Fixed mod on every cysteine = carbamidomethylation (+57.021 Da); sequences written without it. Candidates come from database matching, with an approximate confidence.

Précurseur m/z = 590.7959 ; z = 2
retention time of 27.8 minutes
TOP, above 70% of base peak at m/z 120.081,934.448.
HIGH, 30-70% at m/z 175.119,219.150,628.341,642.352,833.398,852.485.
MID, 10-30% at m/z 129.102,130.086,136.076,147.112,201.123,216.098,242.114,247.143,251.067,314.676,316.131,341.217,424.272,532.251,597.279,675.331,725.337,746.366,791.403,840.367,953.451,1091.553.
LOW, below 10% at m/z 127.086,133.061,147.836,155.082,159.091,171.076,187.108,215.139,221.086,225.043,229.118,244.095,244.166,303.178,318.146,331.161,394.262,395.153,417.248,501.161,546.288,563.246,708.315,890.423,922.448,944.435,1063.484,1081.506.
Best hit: VFTSAEELER - 0.99
Molecular formula: C51H81N13O19; Precursor error: +0.1 ppm; Backbone bonds with an ion: 8 of 9; Measured neutral mass: 1179.577 Da; Residues the ladder does not order: L8-E9
Peaks accounted for: 175.119 is y1 +R, 417.248 is y3 +LE, 546.288 is y4 +E, 675.331 is y5 +E, 746.366 is y6 +A, 833.398 is y7 +S, 934.448 is y8 +T, 1081.506 is y9 +F, 247.143 is b2 +VF, 532.251 is y9-H2O^2, 219.150 is a2, 120.081 is imm. F

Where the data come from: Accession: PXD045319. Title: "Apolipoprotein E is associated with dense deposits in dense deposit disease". Material from Homo sapiens was analysed. Conditions of this sample: material: laser-microdissected glomeruli (FFPE kidney biopsy). Proteins were cut into peptides with trypsin.